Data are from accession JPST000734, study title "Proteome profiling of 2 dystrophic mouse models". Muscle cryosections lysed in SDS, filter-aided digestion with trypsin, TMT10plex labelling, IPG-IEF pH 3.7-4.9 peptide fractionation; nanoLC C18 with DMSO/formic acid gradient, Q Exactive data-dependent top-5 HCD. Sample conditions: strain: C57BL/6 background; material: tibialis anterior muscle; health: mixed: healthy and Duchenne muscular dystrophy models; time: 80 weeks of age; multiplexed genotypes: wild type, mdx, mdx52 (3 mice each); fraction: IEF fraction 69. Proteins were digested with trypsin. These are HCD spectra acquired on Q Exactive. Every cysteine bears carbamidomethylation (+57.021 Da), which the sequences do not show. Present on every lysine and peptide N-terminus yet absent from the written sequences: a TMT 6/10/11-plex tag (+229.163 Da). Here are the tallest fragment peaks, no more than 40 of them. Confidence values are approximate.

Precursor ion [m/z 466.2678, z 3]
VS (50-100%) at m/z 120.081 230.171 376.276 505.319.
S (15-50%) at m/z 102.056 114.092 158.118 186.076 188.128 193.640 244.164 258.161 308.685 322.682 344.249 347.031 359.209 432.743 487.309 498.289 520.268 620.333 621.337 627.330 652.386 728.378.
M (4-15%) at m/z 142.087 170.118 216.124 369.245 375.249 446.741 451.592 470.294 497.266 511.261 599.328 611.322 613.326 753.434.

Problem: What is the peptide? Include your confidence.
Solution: REETFEK
Reliability: firm, 99%

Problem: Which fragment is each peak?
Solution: 120.08 is imm. F, 230.17 is intact tag, 376.28 is y(1), 505.32 is y(2), 102.06 is imm. E, 322.68 is b(3)^2+, 627.33 is b(3)-NH3, 652.39 is y(3), 498.29 is b(2)-NH3, 193.64 is b(1)^2+, 258.16 is b(2)^2+, 728.38 is b(4)-NH3, 487.31 is y(2)-H2O, 753.43 is y(4), 511.26 is b(6)^2+, 446.74 is b(5)^2+

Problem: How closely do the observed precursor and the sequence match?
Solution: The mass error is +3.7 ppm, as the calculated m/z is 466.2661.

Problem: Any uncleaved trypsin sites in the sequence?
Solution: Yes, 1: after R1.

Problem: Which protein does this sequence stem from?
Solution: Myomesin-1 (Myom1, Q62234), residues 213 to 219.

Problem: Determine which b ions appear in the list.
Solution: b1, b2, b3, b5 and b6.